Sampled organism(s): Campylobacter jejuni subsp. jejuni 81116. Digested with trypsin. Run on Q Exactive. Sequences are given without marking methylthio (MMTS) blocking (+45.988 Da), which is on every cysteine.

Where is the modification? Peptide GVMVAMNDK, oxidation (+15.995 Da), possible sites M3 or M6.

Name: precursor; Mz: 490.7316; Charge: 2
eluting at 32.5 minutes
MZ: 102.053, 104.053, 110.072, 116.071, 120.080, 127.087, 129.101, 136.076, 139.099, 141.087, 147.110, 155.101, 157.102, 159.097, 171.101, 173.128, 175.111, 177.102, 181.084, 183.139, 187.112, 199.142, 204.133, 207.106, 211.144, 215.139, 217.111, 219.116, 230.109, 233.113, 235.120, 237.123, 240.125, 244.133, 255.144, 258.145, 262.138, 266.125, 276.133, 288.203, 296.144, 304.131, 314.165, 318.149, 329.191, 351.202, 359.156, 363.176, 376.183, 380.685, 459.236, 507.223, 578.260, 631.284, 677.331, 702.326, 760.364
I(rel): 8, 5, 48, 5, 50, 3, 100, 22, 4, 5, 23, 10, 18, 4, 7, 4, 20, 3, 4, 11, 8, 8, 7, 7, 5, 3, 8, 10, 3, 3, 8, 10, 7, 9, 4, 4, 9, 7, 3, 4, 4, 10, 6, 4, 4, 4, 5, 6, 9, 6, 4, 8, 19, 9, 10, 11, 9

Checked against b3 at 304.131, y5 at 578.260 and y6 at 677.331: M3 fits, no fit for M6. The residue carrying it is M3: GVM(ox)VAMNDK.

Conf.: 0.99
Peak identities: {"y2 +DK": 262.138, "y3 +N": 376.183, "y4 +M": 507.223, "y5 +A": 578.260, "y6 +V": 677.331, "b3 +GVM(ox)": 304.131, "y2-H2O": 244.133, "y3-NH3": 359.156, "y7-CH4SO": 760.364, "a2": 129.101, "a3": 276.133, "int(M(ox)VA)": 318.149, "immonium M": 104.053}